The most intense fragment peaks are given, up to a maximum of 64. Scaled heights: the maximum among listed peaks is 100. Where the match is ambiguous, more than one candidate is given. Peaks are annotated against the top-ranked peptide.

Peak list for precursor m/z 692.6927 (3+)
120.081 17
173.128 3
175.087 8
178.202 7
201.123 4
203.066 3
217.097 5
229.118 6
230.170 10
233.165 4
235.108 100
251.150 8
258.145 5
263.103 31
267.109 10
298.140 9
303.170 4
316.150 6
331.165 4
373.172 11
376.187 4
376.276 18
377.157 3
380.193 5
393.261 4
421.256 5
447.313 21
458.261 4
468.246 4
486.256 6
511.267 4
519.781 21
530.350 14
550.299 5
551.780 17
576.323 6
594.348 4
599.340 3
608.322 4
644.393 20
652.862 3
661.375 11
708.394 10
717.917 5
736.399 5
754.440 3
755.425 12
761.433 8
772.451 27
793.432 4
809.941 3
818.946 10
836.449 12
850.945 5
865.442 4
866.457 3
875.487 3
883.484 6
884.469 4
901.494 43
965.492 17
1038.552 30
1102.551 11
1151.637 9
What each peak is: y1 +K[TMT6plex] at 376.28; y2 +A at 447.31; y3 +M[Oxidation] at 594.35; y4 +N at 708.39; y5 +Q at 836.45; y6 +E at 965.49; y7 +H at 1102.55; y7++ at 551.78; y8++ +L at 608.32; y12++ at 793.43; y13++ +D at 850.95; b2 +DF at 263.10; b3 +I at 376.19; y3-CH4SO at 530.35; y4-CH4SO at 644.39; y5-CH4SO at 772.45; y6-CH4SO at 901.49; y7-CH4SO at 1038.55; y7-CH4SO++ at 519.78; y8-CH4SO at 1151.64; y8-CH4SO++ at 576.32; y12-CH4SO++ at 761.43; y13-CH4SO++ at 818.95; a2 at 235.11; int. SL-CO at 173.13; int. SL at 201.12; int. DS at 203.07; int. ID at 229.12; int. LH at 251.15; int. SLG at 258.15; int. HE at 267.11; int. IDS-H2O at 298.14; int. IDS at 316.15; int. DSLG at 373.17; int. LHE at 380.19; int. GLLH at 421.26; F immonium at 120.08; whole tag at 230.17
Rank 1: DFIDSLGLLHEQNM[Oxidation]AK[TMT6plex] [0.99]
PTMs: oxidation on M14 and a TMT 6/10/11-plex tag on K16 | Matched intensity: 81% | Bonds covered: 11 of 15 | Organism: Mus musculus | Precursor neutral mass: 2075.056 Da

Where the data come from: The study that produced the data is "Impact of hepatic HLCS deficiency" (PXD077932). The specimen is from Mus musculus. Sample conditions: run type: fraction series; material: liver; genotype: Hlcs floxed; time: 24 h fasted; tmt mix: eGFP-injected control and iCre-injected Hlcs liver knockout; fraction: 14. Digestion: trypsin. Peptides were fragmented with HCD and the spectra were recorded on Orbitrap Fusion Lumos.